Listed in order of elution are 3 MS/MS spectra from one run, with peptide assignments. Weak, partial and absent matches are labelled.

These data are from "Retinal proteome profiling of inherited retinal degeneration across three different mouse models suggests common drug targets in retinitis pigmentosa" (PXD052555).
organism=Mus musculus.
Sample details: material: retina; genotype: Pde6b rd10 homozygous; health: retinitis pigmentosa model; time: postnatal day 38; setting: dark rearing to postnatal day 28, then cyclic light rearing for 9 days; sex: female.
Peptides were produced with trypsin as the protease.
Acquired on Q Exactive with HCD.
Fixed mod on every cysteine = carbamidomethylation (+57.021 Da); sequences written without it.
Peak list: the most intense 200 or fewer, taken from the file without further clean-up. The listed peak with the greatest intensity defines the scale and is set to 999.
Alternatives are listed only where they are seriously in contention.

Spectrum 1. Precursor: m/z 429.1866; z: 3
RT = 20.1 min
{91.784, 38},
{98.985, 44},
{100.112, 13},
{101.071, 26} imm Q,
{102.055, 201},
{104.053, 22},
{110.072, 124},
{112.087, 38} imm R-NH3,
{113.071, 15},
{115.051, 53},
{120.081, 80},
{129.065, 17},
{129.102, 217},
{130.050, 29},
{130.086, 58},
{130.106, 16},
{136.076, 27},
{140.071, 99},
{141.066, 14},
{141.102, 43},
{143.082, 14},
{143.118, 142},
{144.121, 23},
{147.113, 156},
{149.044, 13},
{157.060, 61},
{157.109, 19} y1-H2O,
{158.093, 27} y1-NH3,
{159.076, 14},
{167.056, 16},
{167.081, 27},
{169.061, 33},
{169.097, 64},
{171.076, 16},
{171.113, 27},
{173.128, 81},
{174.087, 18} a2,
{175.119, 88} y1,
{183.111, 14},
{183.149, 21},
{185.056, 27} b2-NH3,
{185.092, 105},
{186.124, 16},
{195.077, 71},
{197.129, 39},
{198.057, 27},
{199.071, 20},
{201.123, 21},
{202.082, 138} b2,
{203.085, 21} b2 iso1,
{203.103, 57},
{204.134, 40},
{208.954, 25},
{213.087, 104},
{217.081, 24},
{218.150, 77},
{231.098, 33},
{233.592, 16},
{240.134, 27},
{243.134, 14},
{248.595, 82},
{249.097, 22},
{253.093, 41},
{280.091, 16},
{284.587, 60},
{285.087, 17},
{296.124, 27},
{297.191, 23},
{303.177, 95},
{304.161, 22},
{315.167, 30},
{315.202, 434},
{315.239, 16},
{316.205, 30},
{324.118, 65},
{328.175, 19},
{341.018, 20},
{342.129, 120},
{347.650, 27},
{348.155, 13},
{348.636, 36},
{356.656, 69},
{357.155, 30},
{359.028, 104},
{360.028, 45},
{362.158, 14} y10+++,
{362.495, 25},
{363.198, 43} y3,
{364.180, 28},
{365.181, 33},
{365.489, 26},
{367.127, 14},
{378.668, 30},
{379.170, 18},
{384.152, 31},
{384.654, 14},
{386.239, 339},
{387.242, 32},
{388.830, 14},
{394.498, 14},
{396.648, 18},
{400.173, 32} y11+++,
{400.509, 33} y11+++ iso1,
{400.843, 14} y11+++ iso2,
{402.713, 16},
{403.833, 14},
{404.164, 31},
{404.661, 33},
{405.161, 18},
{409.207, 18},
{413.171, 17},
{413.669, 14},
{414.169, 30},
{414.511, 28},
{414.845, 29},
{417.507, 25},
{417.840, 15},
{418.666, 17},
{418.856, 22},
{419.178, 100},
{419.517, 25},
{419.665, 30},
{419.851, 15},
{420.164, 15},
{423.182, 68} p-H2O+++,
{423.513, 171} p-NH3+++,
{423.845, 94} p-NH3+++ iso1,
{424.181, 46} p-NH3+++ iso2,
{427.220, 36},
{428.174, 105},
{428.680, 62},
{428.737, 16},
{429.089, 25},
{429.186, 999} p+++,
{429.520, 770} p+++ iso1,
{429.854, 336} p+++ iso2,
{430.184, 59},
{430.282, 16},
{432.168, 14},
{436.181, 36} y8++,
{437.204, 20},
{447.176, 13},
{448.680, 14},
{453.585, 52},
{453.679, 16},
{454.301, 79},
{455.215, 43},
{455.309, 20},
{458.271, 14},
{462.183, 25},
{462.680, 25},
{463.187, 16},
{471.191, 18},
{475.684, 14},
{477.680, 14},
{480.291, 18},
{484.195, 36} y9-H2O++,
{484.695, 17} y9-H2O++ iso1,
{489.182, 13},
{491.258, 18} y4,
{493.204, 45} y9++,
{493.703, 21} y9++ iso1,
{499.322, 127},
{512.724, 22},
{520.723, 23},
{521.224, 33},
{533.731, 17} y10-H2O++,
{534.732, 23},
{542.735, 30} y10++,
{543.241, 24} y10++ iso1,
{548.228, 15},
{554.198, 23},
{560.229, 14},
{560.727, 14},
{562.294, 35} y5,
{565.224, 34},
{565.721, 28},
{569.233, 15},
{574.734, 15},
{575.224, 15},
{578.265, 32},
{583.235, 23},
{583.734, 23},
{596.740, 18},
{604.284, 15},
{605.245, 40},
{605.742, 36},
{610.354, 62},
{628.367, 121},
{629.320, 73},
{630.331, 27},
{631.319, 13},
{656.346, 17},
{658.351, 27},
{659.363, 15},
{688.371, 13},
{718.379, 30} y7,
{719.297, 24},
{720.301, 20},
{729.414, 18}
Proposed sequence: SNVNDGVAQSTR and a calcium ion in place of two protons (+37.947 Da), position not fixed by the fragments (prob. 40%)

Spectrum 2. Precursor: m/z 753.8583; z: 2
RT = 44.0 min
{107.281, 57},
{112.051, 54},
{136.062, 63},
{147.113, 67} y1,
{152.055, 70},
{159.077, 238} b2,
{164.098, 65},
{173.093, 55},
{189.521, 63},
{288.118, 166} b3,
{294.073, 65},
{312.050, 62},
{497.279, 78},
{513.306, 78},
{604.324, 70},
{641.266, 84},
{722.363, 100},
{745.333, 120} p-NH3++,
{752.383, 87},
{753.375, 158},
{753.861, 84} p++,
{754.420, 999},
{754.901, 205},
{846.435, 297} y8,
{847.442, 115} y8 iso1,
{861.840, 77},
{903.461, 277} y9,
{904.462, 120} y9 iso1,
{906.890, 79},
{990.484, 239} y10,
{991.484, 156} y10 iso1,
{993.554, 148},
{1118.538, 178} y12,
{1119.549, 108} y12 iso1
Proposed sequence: TGETGASGPP[+15.9949]GFVGEK (prob. 35%)

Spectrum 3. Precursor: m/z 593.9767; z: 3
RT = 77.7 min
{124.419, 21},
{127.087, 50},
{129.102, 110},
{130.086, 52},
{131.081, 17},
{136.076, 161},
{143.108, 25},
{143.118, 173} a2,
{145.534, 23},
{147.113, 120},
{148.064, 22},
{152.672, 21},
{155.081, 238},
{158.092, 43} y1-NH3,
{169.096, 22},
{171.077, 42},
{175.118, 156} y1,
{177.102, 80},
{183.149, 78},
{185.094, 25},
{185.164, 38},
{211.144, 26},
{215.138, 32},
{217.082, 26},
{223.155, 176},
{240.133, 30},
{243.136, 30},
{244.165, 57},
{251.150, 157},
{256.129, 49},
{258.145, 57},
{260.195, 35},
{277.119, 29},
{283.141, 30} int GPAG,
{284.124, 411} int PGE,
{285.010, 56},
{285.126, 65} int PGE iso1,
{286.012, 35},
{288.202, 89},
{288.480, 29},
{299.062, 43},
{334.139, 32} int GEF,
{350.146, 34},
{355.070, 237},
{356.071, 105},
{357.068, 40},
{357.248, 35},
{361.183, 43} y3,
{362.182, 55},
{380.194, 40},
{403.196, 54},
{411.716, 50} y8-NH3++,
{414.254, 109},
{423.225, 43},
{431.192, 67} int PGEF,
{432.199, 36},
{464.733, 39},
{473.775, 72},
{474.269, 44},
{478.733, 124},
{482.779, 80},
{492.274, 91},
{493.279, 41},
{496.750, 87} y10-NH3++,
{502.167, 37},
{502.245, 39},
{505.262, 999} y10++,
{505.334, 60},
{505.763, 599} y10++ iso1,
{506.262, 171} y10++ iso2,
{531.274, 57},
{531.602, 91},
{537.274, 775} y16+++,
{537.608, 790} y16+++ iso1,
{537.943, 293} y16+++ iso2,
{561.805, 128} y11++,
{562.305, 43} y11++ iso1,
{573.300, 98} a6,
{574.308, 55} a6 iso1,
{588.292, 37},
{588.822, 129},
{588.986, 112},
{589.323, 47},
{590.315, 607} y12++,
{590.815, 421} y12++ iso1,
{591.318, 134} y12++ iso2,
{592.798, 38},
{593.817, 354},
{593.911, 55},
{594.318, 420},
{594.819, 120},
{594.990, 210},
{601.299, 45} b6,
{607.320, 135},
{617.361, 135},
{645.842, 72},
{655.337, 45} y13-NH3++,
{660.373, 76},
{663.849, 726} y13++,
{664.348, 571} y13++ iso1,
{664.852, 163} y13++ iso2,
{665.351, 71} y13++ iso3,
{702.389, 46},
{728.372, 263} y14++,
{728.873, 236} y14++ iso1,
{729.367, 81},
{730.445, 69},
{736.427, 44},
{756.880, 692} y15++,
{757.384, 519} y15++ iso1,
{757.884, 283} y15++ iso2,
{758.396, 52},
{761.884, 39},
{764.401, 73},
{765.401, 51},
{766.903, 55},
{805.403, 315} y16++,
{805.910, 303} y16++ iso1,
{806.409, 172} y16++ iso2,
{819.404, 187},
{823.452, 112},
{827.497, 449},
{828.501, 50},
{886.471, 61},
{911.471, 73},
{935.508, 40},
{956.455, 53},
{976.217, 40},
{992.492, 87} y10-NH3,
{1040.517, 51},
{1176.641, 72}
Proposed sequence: GLPGEFGLP[+15.9949]GPAGPRGER (prob. 60%)